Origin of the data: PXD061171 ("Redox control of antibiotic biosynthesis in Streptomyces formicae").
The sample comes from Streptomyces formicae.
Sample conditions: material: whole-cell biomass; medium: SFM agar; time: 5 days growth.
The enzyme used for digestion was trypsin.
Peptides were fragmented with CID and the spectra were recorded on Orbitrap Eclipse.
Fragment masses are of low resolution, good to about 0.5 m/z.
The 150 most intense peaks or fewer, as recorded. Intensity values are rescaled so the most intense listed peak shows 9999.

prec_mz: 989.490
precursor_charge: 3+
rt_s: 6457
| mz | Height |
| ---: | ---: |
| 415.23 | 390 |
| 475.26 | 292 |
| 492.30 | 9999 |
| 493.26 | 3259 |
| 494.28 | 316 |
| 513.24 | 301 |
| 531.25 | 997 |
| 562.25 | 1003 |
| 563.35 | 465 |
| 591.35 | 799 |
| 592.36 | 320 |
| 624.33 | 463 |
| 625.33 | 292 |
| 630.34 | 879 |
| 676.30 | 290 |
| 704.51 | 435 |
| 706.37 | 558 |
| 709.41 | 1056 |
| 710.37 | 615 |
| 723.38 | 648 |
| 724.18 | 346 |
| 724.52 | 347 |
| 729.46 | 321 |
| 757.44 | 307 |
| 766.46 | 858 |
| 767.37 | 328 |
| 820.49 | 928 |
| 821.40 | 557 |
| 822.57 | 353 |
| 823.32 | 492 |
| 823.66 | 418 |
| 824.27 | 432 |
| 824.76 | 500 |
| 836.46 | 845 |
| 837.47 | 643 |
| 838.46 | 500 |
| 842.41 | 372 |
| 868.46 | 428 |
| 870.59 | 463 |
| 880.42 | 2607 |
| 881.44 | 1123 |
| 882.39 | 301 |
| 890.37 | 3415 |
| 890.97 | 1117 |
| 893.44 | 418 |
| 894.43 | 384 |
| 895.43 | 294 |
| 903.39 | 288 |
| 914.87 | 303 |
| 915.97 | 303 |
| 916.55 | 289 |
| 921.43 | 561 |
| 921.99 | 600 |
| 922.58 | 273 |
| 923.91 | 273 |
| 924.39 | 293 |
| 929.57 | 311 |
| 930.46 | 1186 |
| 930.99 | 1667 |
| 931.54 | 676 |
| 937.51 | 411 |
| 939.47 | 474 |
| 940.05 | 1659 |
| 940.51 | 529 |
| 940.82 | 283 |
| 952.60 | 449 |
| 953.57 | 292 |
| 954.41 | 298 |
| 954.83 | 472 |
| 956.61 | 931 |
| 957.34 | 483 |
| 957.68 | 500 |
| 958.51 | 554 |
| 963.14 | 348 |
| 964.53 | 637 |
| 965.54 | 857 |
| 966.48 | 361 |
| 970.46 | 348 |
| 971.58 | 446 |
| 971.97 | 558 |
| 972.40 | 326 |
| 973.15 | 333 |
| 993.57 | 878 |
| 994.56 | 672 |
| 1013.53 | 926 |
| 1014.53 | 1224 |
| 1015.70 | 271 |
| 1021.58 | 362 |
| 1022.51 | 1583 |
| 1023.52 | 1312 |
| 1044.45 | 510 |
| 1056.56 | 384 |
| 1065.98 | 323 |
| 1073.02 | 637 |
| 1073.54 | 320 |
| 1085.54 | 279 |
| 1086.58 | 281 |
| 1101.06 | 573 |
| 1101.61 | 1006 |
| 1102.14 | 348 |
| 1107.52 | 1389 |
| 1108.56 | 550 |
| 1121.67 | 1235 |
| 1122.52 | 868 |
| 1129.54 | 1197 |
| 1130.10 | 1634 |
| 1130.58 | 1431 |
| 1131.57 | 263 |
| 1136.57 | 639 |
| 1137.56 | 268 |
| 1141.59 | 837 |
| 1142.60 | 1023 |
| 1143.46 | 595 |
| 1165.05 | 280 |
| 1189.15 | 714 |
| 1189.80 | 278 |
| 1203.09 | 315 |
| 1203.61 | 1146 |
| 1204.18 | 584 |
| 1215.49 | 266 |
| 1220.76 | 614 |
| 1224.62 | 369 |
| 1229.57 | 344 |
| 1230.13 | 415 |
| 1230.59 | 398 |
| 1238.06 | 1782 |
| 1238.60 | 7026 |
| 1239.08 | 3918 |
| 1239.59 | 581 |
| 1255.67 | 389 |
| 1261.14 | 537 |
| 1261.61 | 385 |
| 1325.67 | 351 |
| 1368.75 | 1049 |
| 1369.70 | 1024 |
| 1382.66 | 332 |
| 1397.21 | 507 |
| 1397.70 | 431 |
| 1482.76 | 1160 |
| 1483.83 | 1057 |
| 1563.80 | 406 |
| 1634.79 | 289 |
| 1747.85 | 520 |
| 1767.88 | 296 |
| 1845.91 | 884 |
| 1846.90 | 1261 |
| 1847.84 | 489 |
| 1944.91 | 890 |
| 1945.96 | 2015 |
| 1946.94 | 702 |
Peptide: M[+15.9949]GIEDFGGGLNPQSDVLVVTTNDVPGYR
Posterior probability: 90%
Other contenders: none
PTMs: oxidation on M1 | Chemical formula: C128H200N34O45S | Cleavages seen: 16 of 27 | Species: Streptomyces formicae | Precursor neutral mass: 2965.448 Da
Annotation: 475.26 [y4-NH3], 492.30 [y4], 493.26 [y4 M+1], 562.25 [b5], 563.35 [b5 M+1], 591.35 [y5], 592.36 [y5 M+1], 706.37 [y6], 709.41 [b6], 820.49 [y7], 821.40 [y7 M+1], 823.32 [b8], 880.42 [b9], 881.44 [b9 M+1], 921.43 [y8], 930.46 [y17++], 965.54 [a10], 993.57 [b10], 994.56 [b10 M+1], 1014.53 [b20-H2O++], 1022.51 [y9], 1101.06 [y21++], 1107.52 [b11], 1108.56 [b11 M+1], 1121.67 [y10], 1122.52 [y10 M+1], 1129.54 [y22++], 1220.76 [y11], 1238.06 [b24++], 1634.79 [y15], 1845.91 [b18], 1944.91 [b19]